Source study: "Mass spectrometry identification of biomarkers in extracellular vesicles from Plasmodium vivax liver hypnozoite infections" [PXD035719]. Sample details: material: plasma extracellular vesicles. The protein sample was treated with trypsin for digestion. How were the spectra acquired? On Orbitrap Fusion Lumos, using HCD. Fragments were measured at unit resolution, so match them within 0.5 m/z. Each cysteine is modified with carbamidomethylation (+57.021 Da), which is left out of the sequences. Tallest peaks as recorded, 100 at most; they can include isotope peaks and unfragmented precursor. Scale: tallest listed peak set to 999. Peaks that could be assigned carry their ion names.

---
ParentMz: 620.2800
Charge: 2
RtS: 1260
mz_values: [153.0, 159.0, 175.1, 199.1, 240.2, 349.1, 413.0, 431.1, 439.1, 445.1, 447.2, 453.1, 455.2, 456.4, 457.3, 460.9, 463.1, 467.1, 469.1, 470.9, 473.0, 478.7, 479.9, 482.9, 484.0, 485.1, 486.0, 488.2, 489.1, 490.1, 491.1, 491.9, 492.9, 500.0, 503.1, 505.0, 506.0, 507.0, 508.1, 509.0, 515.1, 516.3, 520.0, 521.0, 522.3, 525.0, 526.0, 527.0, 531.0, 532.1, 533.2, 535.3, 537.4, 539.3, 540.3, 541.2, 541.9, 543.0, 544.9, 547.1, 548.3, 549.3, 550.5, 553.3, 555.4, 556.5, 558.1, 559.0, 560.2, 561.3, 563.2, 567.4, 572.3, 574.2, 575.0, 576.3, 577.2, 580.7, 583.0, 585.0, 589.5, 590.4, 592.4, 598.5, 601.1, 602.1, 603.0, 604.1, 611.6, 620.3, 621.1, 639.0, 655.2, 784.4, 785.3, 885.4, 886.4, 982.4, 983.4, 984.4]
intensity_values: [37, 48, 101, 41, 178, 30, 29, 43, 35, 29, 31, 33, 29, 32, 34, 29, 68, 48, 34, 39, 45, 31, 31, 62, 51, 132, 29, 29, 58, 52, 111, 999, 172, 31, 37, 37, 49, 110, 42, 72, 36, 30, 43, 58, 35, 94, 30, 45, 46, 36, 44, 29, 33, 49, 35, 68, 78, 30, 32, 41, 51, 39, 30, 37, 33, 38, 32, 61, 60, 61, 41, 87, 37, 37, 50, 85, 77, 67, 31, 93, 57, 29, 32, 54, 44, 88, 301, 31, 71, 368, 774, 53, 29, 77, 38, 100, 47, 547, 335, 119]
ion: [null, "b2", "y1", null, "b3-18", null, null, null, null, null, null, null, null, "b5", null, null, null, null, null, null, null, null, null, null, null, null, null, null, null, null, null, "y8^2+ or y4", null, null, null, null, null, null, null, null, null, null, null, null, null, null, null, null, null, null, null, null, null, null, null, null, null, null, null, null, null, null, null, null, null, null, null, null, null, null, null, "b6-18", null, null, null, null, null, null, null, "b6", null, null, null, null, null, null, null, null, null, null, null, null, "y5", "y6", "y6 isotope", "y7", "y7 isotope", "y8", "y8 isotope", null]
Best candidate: GTVPTEM[Dioxidation]STER
Chance of being right: 0.55
Runners-up: nothing close